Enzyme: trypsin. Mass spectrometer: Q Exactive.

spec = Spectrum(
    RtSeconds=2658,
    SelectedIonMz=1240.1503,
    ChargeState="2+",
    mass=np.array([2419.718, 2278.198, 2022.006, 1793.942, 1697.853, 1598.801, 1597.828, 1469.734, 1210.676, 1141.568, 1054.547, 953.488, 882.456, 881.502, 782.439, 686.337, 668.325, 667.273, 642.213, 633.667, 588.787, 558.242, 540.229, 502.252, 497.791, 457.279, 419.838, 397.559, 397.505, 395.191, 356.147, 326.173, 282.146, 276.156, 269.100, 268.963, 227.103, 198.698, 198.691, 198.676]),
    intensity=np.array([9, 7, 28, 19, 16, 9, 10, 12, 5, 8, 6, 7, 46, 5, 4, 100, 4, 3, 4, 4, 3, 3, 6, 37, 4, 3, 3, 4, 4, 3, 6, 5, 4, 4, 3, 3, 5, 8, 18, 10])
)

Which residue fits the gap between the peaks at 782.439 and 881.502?
The residue matching the gap of 99.063 is valine (V), residue mass 99.068.

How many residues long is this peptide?
Number of residues: 23.

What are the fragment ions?
| m/z | ion |
|---|---|
| 227.103 | internal-PE |
| 276.156 | y2 |
| 282.146 | internal-PSP |
| 326.173 | internal-PEV |
| 356.147 | internal-PEE |
| 457.279 | b4 |
| 502.252 | y4 |
| 540.229 | internal-PSPEE |
| 668.325 | y6-H2O |
| 686.337 | y6 |
| 782.439 | b7 |
| 881.502 | b8 |
| 882.456 | y8 |
| 953.488 | y9 |
| 1054.547 | y10 |
| 1141.568 | y11 |
| 1210.676 | b11 |
| 1469.734 | y14 |
| 1597.828 | b15 |
| 1598.801 | y15 |
| 1697.853 | y16 |
| 1793.942 | b17 |

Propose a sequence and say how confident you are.
#1 KISQPEVVETVQSTAPVPSPEEK, 99%

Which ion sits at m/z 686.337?
The signal at m/z 686.337 corresponds to y6, namely the last 6 residues (PSPEEK), charge 1+.

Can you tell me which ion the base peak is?
m/z 686.337 is labelled y6, which refers to the last 6 residues (PSPEEK), charge 1+.

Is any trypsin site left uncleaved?
Missed cleavage count: 1; located after K1.

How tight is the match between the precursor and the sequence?
The m/z should be 1240.1500 in theory, so the error is +0.3 ppm.